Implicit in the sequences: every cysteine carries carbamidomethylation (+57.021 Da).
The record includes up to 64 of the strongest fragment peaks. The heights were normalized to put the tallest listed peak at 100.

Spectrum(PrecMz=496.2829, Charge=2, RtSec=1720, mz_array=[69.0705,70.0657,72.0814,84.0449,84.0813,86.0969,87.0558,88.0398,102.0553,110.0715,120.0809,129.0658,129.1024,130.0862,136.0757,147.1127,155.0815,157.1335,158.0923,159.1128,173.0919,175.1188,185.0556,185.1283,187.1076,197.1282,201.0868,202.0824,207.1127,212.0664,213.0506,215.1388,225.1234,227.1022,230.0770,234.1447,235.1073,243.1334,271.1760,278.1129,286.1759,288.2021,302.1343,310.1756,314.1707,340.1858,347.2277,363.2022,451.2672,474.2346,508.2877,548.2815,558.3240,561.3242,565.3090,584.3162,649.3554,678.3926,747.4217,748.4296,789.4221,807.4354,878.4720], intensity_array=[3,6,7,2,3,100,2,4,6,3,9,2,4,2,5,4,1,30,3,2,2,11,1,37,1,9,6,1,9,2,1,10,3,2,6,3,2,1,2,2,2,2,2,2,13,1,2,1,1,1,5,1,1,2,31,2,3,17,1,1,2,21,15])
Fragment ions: imm E-H2O (84.0449), imm L/I (86.0969), imm E (102.0553), imm Y (136.0757), a2 (157.1335), y1-NH3 (158.0923), int(AE-CO) (173.0919), y1 (175.1188), b2 (185.1283), int(AE) (201.0868), int(EI-CO) (215.1388), int(EI-H2O) (225.1234), int(EI) (243.1334), y2-NH3 (271.1760), int(GGY) (278.1129), a3 (286.1759), y2 (288.2021), b3 (314.1707), y3 (451.2672), y4 (508.2877), y5-NH3 (548.2815), y5 (565.3090), y6 (678.3926), y7-H2O (789.4221), y7 (807.4354), y8 (878.4720)
Top candidate: IAEIGGYIR [almost certain]
PTMs: none
Calculated monoisotopic mass: 990.5498 Da
Mass error: +1.4 ppm
Matched intensity: 75%
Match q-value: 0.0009
Organism: Acetivibrio thermocellus
Precursor neutral mass: 990.551 Da
Order not fixed by the main ion series: none

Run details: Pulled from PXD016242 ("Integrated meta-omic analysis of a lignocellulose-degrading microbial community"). Experimental condition: organism: SEM1b microbial consortium (Ruminiclostridium thermocellum, Coprothermobacter proteolyticus, Methanothermobacter thermautotrophicus and others); material: cells from culture; medium: spruce cellulose medium; time: 23 h. Cleaved with trypsin. Spectra were recorded on Q Exactive using HCD fragmentation.